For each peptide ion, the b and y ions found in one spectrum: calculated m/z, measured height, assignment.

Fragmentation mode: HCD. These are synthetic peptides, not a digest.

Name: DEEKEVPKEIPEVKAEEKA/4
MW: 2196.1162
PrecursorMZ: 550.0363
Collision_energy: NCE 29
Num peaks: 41
218.150 140 y2
245.077 270 b2
274.140 30 y5++
338.187 200 y6++
347.193 150 y3
374.119 80 b3
387.721 999 y7++
457.589 20 y12+++
476.235 90 y4
478.240 20 b8++
489.940 340 y13+++
500.769 380 y9++
502.214 40 b4
522.963 160 y14+++
542.761 170 b9++
547.272 589 y5
550.958 40 b14+++
557.311 120 y10++
565.977 40 y15+++
574.637 50 b15+++
599.304 370 b10++
608.675 150 y16+++
617.651 150 b16+++
621.832 130 y11++
631.257 220 b5
647.830 40 b11++
651.690 320 y17+++
660.665 130 b17+++
675.367 190 y6
685.880 90 y12++
703.363 120 b18+++
712.351 569 b12++
730.325 440 b6
734.406 140 y13++
761.885 170 b13++
774.436 30 y7
827.378 30 b7
848.462 20 y15++
1000.531 70 y9
1084.516 20 b9
1197.600 40 b10

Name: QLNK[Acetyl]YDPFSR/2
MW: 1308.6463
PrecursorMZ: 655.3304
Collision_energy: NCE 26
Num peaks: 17
175.119 50 y1
242.150 120 b2
262.151 70 y2
356.193 150 b3
409.219 20 y3
477.738 80 y7++
506.272 999 y4
526.298 40 b4
534.759 140 y8++
591.301 40 y9++
621.299 480 y5
689.362 30 b5
784.362 579 y6
804.389 50 b6
954.468 150 y7
1068.511 390 y8
1181.595 30 y9

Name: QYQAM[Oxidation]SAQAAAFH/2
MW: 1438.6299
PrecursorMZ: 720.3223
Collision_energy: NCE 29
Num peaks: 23
156.077 999 y1
292.129 438 b2
303.145 539 y2
358.180 22 y7++
374.182 471 y3
420.188 281 b3
445.219 359 y4
475.213 123 y9++
491.225 79 b4
510.732 56 y10++
516.257 404 y5
574.761 79 y11++
638.260 22 b5
644.315 202 y6
656.293 56 y12++
715.352 258 y7
796.329 22 b7
802.384 606 y8
924.388 11 b8
949.420 326 y9
1020.457 449 y10
1137.499 11 b11
1148.515 157 y11

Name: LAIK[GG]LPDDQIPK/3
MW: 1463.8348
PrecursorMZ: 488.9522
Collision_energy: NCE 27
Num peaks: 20
147.113 40 y1
185.128 320 b2
244.166 380 y2
270.679 50 b4++
298.213 50 b3
327.221 30 b5++
406.711 539 y7++
463.253 50 y8++
485.308 60 y4
540.350 260 b4
584.322 230 y9++
600.335 120 y5
640.864 440 y10++
653.434 170 b5
676.383 130 y11++
715.362 190 y6
812.415 999 y7
925.499 290 y8
1108.600 40 b9
1167.637 30 y9

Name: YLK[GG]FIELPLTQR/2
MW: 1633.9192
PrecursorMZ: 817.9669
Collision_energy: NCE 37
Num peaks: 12
175.119 110 y1
277.155 40 b2
303.178 50 y2
404.225 50 y3
519.293 280 b3
614.362 589 y5
666.361 60 b4
727.446 400 y6
856.489 480 y7
969.573 569 y8
1116.641 999 y9
1358.779 190 y10

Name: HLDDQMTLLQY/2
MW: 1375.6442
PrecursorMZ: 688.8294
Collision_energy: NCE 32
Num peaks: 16
182.081 280 y1
251.150 150 b2
305.135 20 b5++
310.140 300 y2
366.177 50 b3
370.655 40 b6++
421.179 260 b7++
423.224 70 y3
477.721 20 b8++
481.204 160 b4
609.263 450 b5
740.303 420 b6
841.351 679 b7
954.435 999 b8
1067.519 330 b9
1195.578 30 b10

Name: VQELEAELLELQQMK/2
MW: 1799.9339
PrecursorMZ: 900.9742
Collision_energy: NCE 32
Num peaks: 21
147.113 130 y1
228.134 999 b2
278.153 120 y2
357.177 839 b3
406.212 230 y3
470.261 150 b4
534.270 260 y4
599.304 70 b5
647.354 420 y5
670.341 70 b6
776.397 460 y6
799.383 90 b7
889.481 450 y7
912.467 80 b8
1002.565 370 y8
1025.551 30 b9
1131.608 300 y9
1202.645 500 y10
1331.688 370 y11
1444.772 210 y12
1573.814 260 y13

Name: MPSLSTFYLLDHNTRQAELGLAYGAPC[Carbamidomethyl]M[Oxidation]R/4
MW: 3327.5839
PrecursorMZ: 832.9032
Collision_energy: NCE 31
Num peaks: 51
175.119 90 y1
229.101 160 b2
290.123 450 y4++
316.133 180 b3
325.641 50 y5++
429.217 70 b4
435.683 100 y7++
482.185 50 y3
516.249 180 b5
570.280 20 y15+++
579.238 869 y4
617.296 20 b6
650.275 220 y5
659.328 60 b17+++
702.342 120 b18+++
703.345 50 b12++
707.296 999 y6
740.037 40 b19+++
759.044 280 b20+++
760.366 40 b13++
764.365 40 b7
796.739 70 b21+++
820.418 50 b22+++
870.360 539 y7
888.941 30 b15++
905.440 80 y16++
917.458 30 b25+++
927.428 50 b8
938.455 30 y24+++
941.397 330 y8
952.970 30 b16++
962.462 100 y17++
967.465 90 y25+++
988.488 120 b17++
1030.991 150 y18++
1034.171 30 y27+++
1040.512 50 b9
1053.010 120 b18++
1066.522 110 y28+++
1088.505 110 y19++
1109.552 70 b19++
1111.502 90 y10
1138.062 380 b20++
1145.047 80 y20++
1194.604 100 b21++
1201.589 50 y21++
1224.586 40 y11
1230.123 160 b22++
1283.120 50 y22++
1375.684 40 b25++
1405.682 20 b12

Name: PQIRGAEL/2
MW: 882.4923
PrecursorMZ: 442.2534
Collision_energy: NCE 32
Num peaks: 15
132.102 250 y1
226.119 280 b2
248.156 20 b4++
261.145 10 y2
276.666 20 b5++
312.185 90 b6++
339.203 20 b3
376.706 200 b7++
495.304 40 b4
545.304 250 y5
552.325 20 b5
623.362 150 b6
658.388 759 y6
752.405 340 b7
786.447 999 y7

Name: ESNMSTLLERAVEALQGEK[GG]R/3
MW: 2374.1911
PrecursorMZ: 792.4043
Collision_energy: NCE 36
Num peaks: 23
175.119 150 y1
217.082 70 b2
331.125 180 b3
417.257 250 y2
462.165 40 b4
546.299 40 y3
603.321 330 y4
685.879 140 y11++
731.379 290 y5
750.400 140 y12++
806.942 300 y13++
844.464 170 y6
863.484 330 y14++
914.008 509 y15++
915.501 210 y7
957.524 999 y16++
1023.044 290 y17++
1044.543 230 y8
1080.066 150 y18++
1123.582 60 y19++
1214.649 90 y10
1460.705 20 b13
1531.742 20 b14

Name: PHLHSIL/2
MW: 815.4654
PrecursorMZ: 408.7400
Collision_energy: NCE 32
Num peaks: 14
132.102 340 y1
235.119 999 b2
243.135 669 b4++
245.186 150 y2
286.651 869 b5++
343.193 100 b6++
348.203 240 b3
360.214 90 y6++
469.277 220 y4
485.262 330 b4
572.294 549 b5
582.361 50 y5
685.378 50 b6
719.420 100 y6

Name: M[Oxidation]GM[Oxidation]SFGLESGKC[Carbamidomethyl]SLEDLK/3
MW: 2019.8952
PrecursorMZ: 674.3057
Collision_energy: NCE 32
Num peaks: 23
147.113 629 y1
205.064 280 b2
260.197 999 y2
352.100 170 b3
375.224 160 y3
496.758 70 y8++
504.266 110 y4
525.268 130 y9++
568.784 290 y10++
617.350 60 y5
633.306 220 y11++
689.848 120 y12++
704.383 160 y6
718.359 699 y13++
791.893 360 y14++
835.409 619 y15++
864.413 430 y7
908.926 70 y16++
937.437 170 y17++
992.508 160 y8
1049.530 210 y9
1136.562 230 y10
1265.604 140 y11

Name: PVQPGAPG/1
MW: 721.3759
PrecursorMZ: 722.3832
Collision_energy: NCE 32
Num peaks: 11
173.092 629 y2
197.128 220 b2
244.129 90 y3
301.151 10 y4
325.187 789 b3
398.203 999 y5
422.240 130 b4
479.261 80 b5
526.262 70 y6
550.298 440 b6
647.351 20 b7

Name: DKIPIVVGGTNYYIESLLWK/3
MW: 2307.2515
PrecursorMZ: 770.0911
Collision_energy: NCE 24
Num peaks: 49
147.113 150 y1
244.129 230 b2
333.192 330 y2
333.713 30 b6++
357.213 420 b3
383.247 30 b7++
440.269 30 b9++
444.763 100 y7++
446.276 180 y3
454.266 30 b4
526.295 100 y8++
547.814 40 b11++
559.360 100 y4
567.350 210 b5
607.826 80 y9++
629.346 210 b12++
646.392 340 y5
664.848 20 y10++
666.419 500 b6
710.877 110 b13++
715.372 20 y11++
743.882 20 y12++
765.487 460 b7
767.419 50 b14++
772.393 90 y13++
775.435 909 y6
821.927 160 y14++
822.508 60 b8
831.940 40 b15++
871.462 70 y15++
875.457 30 b16++
879.530 60 b9
888.519 999 y7
928.004 20 y16++
931.999 20 b17++
976.530 280 y17++
980.578 100 b10
988.541 30 b18++
1033.072 50 y18++
1051.582 879 y8
1094.620 220 b11
1214.646 240 y9
1257.684 190 b12
1328.688 110 y10
1420.747 80 b13
1429.736 30 y11
1486.758 40 y12
1543.779 130 y13
1642.848 30 y14